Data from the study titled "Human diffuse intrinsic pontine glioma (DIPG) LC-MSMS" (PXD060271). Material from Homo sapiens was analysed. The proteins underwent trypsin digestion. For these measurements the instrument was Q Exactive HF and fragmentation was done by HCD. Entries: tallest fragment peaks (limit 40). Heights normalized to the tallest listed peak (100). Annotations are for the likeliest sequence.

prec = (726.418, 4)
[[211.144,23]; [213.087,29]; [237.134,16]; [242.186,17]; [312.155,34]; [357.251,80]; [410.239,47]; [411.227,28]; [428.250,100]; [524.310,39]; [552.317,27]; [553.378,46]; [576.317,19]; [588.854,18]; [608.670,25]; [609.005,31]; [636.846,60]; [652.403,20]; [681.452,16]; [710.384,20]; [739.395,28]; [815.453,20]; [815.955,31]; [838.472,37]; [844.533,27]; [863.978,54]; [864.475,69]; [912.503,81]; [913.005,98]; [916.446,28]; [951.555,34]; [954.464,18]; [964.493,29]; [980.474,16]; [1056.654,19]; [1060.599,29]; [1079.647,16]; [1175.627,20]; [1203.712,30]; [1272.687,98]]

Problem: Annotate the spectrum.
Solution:
ion	m/z
internal LP	211.144
internal PD	213.087
y2-H2O	242.186
b6-NH3++	312.155
y3	357.251
b4-H2O	410.239
b4-NH3	411.227
b4	428.250
internal PDVVL	524.310
internal PPPLF	552.317
y5	553.378
y15+++	576.317
b11++	588.854
y16+++	608.670
y16+++ iso1	609.005
y11++	636.846
internal PDVVLK	652.403
y12++	710.384
b7	739.395
y14++	815.453
y14++ iso1	815.955
b8	838.472
y7	844.533
y15++	863.978
y15++ iso1	864.475
y16++	912.503
b17-H2O++	913.005
b9	951.555
y9	1060.599
b10	1079.647
y10	1175.627
y11	1272.687

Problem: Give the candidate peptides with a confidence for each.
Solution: GEKLPDVVLKPPPLFPDTDYKPVPLK
Conf.: 99%